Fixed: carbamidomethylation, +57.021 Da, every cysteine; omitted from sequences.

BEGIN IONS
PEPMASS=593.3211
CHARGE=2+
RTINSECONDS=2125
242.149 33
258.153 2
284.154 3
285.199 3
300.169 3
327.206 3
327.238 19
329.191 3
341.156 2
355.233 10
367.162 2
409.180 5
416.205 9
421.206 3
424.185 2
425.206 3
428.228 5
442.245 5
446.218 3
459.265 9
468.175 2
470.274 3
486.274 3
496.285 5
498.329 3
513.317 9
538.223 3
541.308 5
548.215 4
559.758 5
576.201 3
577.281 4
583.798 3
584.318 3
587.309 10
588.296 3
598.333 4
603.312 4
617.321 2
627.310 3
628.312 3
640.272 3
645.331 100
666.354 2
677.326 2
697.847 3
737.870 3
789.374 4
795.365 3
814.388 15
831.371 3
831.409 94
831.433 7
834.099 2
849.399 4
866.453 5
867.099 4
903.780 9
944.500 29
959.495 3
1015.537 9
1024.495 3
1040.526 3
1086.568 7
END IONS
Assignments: 459.265 y4; 645.331 y6; 831.409 y7; 416.205 y7^2; 944.500 y8; 1015.537 y9; 1086.568 y10; 242.149 b3; 355.233 b4; 541.308 b5; 598.333 b6; 442.245 y4-17; 627.310 y6-18; 628.312 y6-17; 814.388 y7-17; 327.238 a4; 513.317 a5; 584.318 p-18^2; 300.169 internal LW; 428.228 internal ALWG
First choice: VAALWGEGNLR (very strong, 99%)
Chemical formula: C53H84N16O15
Calculated mass: 1184.6302 Da
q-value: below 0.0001

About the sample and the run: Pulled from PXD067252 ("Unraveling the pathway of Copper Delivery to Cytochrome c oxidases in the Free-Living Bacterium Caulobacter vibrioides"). The material is from Caulobacter vibrioides NA1000. Sample details: strain: NA1000; material: whole cells. Digestion of the proteins employed trypsin. Mass spectrometer: timsTOF Pro.